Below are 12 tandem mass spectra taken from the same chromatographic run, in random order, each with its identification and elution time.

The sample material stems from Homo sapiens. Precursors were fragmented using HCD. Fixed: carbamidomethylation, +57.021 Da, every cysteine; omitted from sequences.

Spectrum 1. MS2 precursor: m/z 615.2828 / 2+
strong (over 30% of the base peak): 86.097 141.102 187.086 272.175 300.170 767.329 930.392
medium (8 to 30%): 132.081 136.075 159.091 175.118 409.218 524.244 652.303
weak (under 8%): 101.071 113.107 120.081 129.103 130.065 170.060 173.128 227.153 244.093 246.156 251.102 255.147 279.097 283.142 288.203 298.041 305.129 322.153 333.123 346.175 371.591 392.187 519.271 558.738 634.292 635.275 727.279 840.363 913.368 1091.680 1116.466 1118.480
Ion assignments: L/I immonium 86.097; Q immonium 101.071; Y immonium 136.075; W immonium 159.091; y(1)+ 175.118; internal DQ 244.093; y(2)+ 246.156; internal YD-CO 251.102; a(2)+ 272.175; internal YD 279.097; b(2)+ 300.170; y(3)-NH3+ 392.187; y(3)+ 409.218; y(4)+ 524.244; y(8)++ 558.738; y(5)-H2O+ 634.292; y(5)-NH3+ 635.275; y(5)+ 652.303; y(6)+ 767.329; y(7)-NH3+ 913.368; y(7)+ 930.392; y(8)+ 1116.466
Interpretation: LWYDQDYAR, 99%
Retention time: 58.9 min

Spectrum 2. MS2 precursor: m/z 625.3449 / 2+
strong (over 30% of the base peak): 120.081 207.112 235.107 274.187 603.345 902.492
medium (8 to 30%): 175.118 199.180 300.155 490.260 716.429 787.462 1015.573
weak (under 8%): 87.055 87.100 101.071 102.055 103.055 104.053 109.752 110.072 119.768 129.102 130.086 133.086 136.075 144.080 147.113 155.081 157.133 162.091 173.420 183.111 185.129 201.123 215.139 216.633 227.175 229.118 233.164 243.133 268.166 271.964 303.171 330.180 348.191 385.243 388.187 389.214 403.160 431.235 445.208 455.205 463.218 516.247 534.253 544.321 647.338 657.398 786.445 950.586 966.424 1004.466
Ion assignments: F immonium 120.081; internal AL-CO 157.133; y(1)+ 175.118; internal AL 185.129; internal LL-CO 199.180; internal LD-CO 201.123; a(2)+ 207.112; internal LT 215.139; internal LL 227.175; internal LD 229.118; b(2)+ 235.107; y(2)+ 274.187; internal LDA 300.155; b(3)-H2O+ 330.180; b(3)+ 348.191; y(3)+ 389.214; b(4)-H2O+ 445.208; b(4)+ 463.218; y(4)+ 490.260; b(5)-H2O+ 516.247; b(5)+ 534.253; y(5)+ 603.345; b(6)+ 647.338; y(6)+ 716.429; y(7)+ 787.462; y(8)+ 902.492; y(9)+ 1015.573
Interpretation: SFLDALLTDVR, 99%
Retention time: 199.2 min

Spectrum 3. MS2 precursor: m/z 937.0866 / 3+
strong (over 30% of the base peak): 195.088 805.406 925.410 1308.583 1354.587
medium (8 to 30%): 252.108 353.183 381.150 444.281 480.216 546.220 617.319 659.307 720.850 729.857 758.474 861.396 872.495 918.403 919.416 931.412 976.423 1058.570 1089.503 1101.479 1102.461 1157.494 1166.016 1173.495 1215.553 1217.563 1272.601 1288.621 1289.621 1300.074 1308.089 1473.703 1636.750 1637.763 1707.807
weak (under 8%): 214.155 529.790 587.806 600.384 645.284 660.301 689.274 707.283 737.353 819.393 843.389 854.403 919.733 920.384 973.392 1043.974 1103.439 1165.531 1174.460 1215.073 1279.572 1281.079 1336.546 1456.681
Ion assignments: b(2)+ 195.088; b(3)+ 252.108; b(4)+ 381.150; y(4)+ 444.281; b(5)+ 480.216; y(9)++ 529.790; y(5)+ 600.384; y(13)++ 737.353; y(15)++ 854.403; y(8)+ 872.495; prec-NH3+++ 931.412; b(9)+ 973.392; y(18)++ 1043.974; y(9)+ 1058.570; y(19)++ 1101.479; b(10)+ 1102.461; y(20)++ 1165.531; b(11)+ 1173.495; y(21)++ 1215.073; y(22)++ 1279.572; y(11)+ 1288.621; y(11)+ 13C 1289.621; y(23)++ 1308.089; y(23)++ 13C 1308.583; b(12)+ 1336.546; y(13)-NH3+ 1456.681; y(13)+ 1473.703; y(14)+ 1636.750; y(14)+ 13C 1637.763; y(15)+ 1707.807
Interpretation: GHGEVQDSYEAYGQDDWNGTRPSLK, 99%
Retention time: 56.2 min

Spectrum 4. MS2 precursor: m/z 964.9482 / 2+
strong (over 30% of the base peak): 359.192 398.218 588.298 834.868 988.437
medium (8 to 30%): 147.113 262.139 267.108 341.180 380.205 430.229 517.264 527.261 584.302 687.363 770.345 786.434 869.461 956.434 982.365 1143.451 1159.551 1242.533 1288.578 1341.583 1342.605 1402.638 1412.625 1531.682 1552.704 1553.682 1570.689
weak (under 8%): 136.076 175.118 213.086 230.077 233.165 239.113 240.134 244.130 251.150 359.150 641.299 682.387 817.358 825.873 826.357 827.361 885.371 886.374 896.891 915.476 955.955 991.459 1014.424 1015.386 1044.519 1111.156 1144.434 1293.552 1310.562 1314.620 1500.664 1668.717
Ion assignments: y(1)+ 147.113; internal PD 213.086; a(2)+ 233.165; internal HE-CO 239.113; y(2)-H2O+ 244.130; internal LH 251.150; y(2)+ 262.139; internal HE 267.108; y(3)-H2O+ 341.180; y(3)+ 359.192; b(3)-H2O+ 380.205; b(3)+ 398.218; y(4)+ 430.229; y(5)+ 517.264; b(4)+ 527.261; y(6)+ 588.298; b(5)+ 641.299; y(7)+ 687.363; b(6)+ 770.345; y(8)+ 786.434; b(15)-NH3++ 825.873; y(15)-NH3++ 826.357; y(15)++ 834.868; b(7)+ 885.371; b(7)+ 13C 886.374; y(9)+ 915.476; prec-H2O++ 955.955; prec-NH3++ 956.434; b(8)+ 1014.424; y(10)+ 1044.519; b(9)+ 1143.451; y(11)+ 1159.551; b(10)+ 1242.533; y(12)+ 1288.578; b(11)+ 1341.583; y(13)+ 1402.638; b(12)+ 1412.625; y(14)+ 1531.682; b(14)-H2O+ 1552.704; b(14)-NH3+ 1553.682; b(14)+ 1570.689; y(15)+ 1668.717
Interpretation: FLHENEDEEVVASAPDK, 99%
Retention time: 36.6 min

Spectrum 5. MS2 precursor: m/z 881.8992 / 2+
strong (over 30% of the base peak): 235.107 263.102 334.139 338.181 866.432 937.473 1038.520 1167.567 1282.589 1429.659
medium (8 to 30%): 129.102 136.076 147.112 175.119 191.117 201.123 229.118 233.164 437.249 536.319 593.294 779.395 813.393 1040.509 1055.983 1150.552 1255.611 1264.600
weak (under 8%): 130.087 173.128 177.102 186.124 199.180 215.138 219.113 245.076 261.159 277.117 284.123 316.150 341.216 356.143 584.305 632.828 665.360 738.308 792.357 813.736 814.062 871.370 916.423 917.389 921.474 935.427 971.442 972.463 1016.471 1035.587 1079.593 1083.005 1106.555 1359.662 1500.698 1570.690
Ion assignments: Y immonium 136.076; y(1)+ 175.119; internal FA-CO 191.117; internal EV-CO 201.123; internal FA 219.113; internal EV 229.118; a(2)+ 235.107; internal DE 245.076; b(2)+ 263.102; b(3)+ 334.139; y(2)+ 338.181; y(3)+ 437.249; y(4)+ 536.319; y(5)+ 665.360; y(6)+ 779.395; y(7)+ 866.432; y(8)+ 937.473; y(9)+ 1038.520; y(10)+ 1167.567; y(11)+ 1282.589; y(12)+ 1429.659; y(13)+ 1500.698
Interpretation: DFAFDETASNEVVYR, 99%
Retention time: 105.7 min

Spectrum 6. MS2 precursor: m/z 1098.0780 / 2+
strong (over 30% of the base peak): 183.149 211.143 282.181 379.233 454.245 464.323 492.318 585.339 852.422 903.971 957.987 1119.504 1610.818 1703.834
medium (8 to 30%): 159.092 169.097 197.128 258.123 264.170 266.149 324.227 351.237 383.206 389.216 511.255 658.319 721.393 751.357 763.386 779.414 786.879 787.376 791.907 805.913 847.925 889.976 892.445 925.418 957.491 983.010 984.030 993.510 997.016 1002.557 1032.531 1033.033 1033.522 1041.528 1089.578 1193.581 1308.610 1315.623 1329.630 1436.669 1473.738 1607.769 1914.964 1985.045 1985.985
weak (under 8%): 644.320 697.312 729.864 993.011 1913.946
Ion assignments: W immonium 159.092; internal PA 169.097; a(2)+ 183.149; internal PV 197.128; b(2)+ 211.143; internal WA 258.123; b(3)-H2O+ 264.170; internal PAP 266.149; b(3)+ 282.181; a(4)+ 351.237; b(4)+ 379.233; internal PVW 383.206; y(3)+ 389.216; internal PVWA 454.245; a(5)+ 464.323; b(5)+ 492.318; y(5)+ 585.339; y(7)+ 779.414; b(16)++ 805.913; y(16)++ 852.422; b(18)++ 903.971; y(18)++ 957.491; y(18)++ 13C 957.987; y(19)++ 993.011; b(19)++ 997.016; b(10)+ 1002.557; b(20)++ 1032.531; y(20)-NH3++ 1033.033; y(20)++ 1041.528; prec-NH3++ 1089.578; y(11)+ 1193.581; y(12)+ 1308.610; y(13)+ 1436.669; b(15)+ 1473.738; b(16)+ 1610.818; y(16)+ 1703.834; y(18)+ 1913.946; y(18)+ 13C 1914.964
Interpretation: LPAPLPGLQDGEVEGHPVWAL, 99%
Retention time: 198.6 min

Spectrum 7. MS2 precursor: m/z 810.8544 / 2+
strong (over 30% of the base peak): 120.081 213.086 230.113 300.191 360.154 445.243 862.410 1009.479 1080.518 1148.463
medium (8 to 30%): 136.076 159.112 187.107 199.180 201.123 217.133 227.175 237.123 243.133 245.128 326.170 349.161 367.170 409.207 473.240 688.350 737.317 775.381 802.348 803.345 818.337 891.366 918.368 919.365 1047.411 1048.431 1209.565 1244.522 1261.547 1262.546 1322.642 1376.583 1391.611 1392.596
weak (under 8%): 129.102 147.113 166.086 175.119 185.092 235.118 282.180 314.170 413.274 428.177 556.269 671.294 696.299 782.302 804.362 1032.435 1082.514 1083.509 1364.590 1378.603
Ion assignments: F immonium 120.081; Y immonium 136.076; y(2)-NH3+ 213.086; a(2)+ 217.133; y(2)+ 230.113; internal HP 235.118; b(2)+ 245.128; internal PDI 326.170; y(3)-H2O+ 349.161; b(3)+ 360.154; y(3)+ 367.170; a(4)+ 445.243; b(4)+ 473.240; b(5)-H2O+ 556.269; b(11)++ 696.299; y(12)++ 737.317; prec-NH3++ 802.348; y(6)+ 803.345; y(7)+ 918.368; y(8)+ 1047.411; y(9)+ 1148.463; y(10)-NH3+ 1244.522; y(10)+ 1261.547; y(10)+ 13C 1262.546; y(11)+ 1376.583
Interpretation: FPDITEDCYLHPN, 99%
Retention time: 100.4 min

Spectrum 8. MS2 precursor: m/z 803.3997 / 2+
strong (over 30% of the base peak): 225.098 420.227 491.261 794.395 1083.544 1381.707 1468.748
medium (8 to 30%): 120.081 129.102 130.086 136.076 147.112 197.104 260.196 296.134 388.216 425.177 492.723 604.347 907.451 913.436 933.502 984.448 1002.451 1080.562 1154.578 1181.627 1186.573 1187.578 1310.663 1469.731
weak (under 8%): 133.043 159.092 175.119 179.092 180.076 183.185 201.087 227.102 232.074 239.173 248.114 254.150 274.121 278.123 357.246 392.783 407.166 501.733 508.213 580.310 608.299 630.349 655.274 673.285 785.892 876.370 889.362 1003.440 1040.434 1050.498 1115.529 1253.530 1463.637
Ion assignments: F immonium 120.081; y(1)-H2O+ 129.102; y(1)-NH3+ 130.086; C(cam) immonium 133.043; y(1)+ 147.112; a(2)+ 197.104; internal AE 201.087; b(2)+ 225.098; internal AC 232.074; y(2)+ 260.196; internal CL 274.121; b(3)-H2O+ 278.123; b(3)+ 296.134; b(4)-H2O+ 407.166; y(3)+ 420.227; b(4)+ 425.177; y(4)+ 491.261; b(9)-H2O++ 492.723; b(9)++ 501.733; b(5)-H2O+ 508.213; y(5)+ 604.347; b(6)-H2O+ 655.274; b(6)+ 673.285; prec-H2O++ 794.395; b(8)+ 889.362; y(8)+ 933.502; b(9)-H2O+ 984.448; b(9)+ 1002.451; y(9)+ 1080.562; b(10)+ 1115.529; y(10)+ 1181.627; b(11)+ 1186.573; b(11)+ 13C 1187.578; y(11)+ 1310.663; y(12)+ 1381.707; y(13)+ 1468.748
Interpretation: HSAETFESLLACLK, 99%
Retention time: 135.1 min

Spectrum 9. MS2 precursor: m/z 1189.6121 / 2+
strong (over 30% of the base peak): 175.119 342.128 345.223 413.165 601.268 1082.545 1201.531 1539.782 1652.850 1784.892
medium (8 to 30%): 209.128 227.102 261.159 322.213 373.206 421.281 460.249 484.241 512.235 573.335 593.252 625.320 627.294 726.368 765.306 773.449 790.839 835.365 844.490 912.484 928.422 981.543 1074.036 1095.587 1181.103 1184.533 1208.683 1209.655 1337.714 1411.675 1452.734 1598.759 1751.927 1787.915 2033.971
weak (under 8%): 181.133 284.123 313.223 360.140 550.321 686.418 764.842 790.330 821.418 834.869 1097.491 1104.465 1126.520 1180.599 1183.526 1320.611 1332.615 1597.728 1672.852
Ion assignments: y(1)+ 175.119; internal PE 227.102; internal PED 342.128; y(3)+ 345.223; internal PEDA 413.165; y(4)+ 460.249; internal PEDAV 512.235; y(5)+ 573.335; internal PEDAVL 625.320; b(6)+ 627.294; y(6)+ 686.418; b(7)+ 726.368; y(7)+ 773.449; y(8)+ 844.490; y(9)+ 981.543; y(20)-NH3++ 1074.036; y(20)++ 1082.545; y(10)+ 1095.587; prec-H2O++ 1180.599; prec-NH3++ 1181.103; y(11)+ 1208.683; y(12)+ 1337.714; y(13)+ 1452.734; y(14)+ 1539.782; y(15)+ 1652.850; y(16)+ 1751.927; b(19)+ 2033.971
Interpretation: LTPEDAVLSDELNHASIIDGIR, 99%
Retention time: 156.9 min

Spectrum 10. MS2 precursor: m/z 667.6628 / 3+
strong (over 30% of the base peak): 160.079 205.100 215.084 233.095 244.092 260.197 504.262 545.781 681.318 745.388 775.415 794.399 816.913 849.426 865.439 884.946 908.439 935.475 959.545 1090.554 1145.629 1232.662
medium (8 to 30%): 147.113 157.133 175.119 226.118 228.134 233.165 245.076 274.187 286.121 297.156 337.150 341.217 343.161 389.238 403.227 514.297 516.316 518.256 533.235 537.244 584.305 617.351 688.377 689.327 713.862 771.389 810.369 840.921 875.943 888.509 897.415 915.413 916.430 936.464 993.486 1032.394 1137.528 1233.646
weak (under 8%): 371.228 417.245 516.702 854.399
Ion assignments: y(1)+ 147.113; a(2)+ 205.100; b(2)-H2O+ 215.084; internal AGV 228.134; b(2)+ 233.095; internal DE 245.076; y(2)+ 260.197; b(3)-H2O+ 286.121; internal AGVD 343.161; y(3)-H2O+ 371.228; y(3)+ 389.238; y(4)+ 504.262; y(5)+ 617.351; y(6)+ 688.377; y(13)++ 713.862; y(14)++ 771.389; y(7)+ 775.415; y(16)-NH3++ 840.921; y(16)++ 849.426; y(17)-H2O++ 875.943; y(17)++ 884.946; y(8)+ 888.509; y(18)++ 935.475; y(9)+ 959.545; y(10)+ 1145.629; y(11)+ 1232.662
Interpretation: MTAGVDGHSWALSAIDELK, 99%
Retention time: 133.6 min

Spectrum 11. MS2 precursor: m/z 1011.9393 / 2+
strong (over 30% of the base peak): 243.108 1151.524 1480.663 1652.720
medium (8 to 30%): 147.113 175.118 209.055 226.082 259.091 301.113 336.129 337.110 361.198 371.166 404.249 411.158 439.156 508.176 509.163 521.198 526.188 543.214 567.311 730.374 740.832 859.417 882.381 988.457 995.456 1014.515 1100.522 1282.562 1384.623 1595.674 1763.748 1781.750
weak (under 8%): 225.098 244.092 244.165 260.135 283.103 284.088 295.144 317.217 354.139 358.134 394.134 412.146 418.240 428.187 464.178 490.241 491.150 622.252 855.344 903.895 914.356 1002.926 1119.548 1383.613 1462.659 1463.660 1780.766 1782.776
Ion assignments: y(1)+ 147.113; b(2)-H2O+ 225.098; b(2)-NH3+ 226.082; b(2)+ 243.108; internal EE 259.091; internal QGD 301.113; y(3)+ 317.217; b(3)-NH3+ 354.139; b(3)+ 371.166; y(4)+ 404.249; b(4)-NH3+ 411.158; b(4)+ 428.187; b(5)-NH3+ 526.188; b(5)+ 543.214; y(5)+ 567.311; b(6)-H2O+ 622.252; y(6)+ 730.374; y(12)++ 740.832; y(7)+ 859.417; y(15)-NH3++ 882.381; y(8)+ 988.457; prec-H2O++ 1002.926; y(9)+ 1151.524; y(10)+ 1282.562; y(11)+ 1383.613; y(11)+ 13C 1384.623; y(12)-H2O+ 1462.659; y(12)-H2O+ 13C 1463.660; y(12)+ 1480.663; y(14)+ 1652.720; y(15)-NH3+ 1763.748; y(15)+ 1780.766
Interpretation: NQQGDPTMYEEYYSGLK, 99%
Retention time: 85.2 min

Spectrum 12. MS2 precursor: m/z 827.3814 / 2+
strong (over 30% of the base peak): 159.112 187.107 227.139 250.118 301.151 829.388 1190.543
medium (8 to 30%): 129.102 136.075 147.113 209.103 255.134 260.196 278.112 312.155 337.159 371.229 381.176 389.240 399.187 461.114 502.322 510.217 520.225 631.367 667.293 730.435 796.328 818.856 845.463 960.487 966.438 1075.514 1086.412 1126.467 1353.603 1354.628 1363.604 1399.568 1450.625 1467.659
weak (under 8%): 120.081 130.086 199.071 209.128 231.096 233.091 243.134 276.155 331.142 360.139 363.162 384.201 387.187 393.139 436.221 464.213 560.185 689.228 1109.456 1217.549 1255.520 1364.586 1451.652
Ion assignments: y(1)-H2O+ 129.102; y(1)-NH3+ 130.086; Y immonium 136.075; y(1)+ 147.113; a(2)+ 159.112; b(2)+ 187.107; internal EI 243.134; internal NY-CO 250.118; y(2)+ 260.196; internal NY 278.112; b(3)+ 301.151; y(3)-H2O+ 371.229; y(3)+ 389.240; internal NYD 393.139; a(4)+ 436.221; internal DDDD 461.114; b(4)+ 464.213; y(4)+ 502.322; y(5)+ 631.367; y(6)+ 730.435; y(7)+ 845.463; y(8)+ 960.487; y(9)+ 1075.514; y(10)+ 1190.543; y(11)+ 1353.603; y(12)-NH3+ 1450.625; y(12)+ 1467.659
Interpretation: SVNYDDDDVEIELK, 99%
Retention time: 73.3 min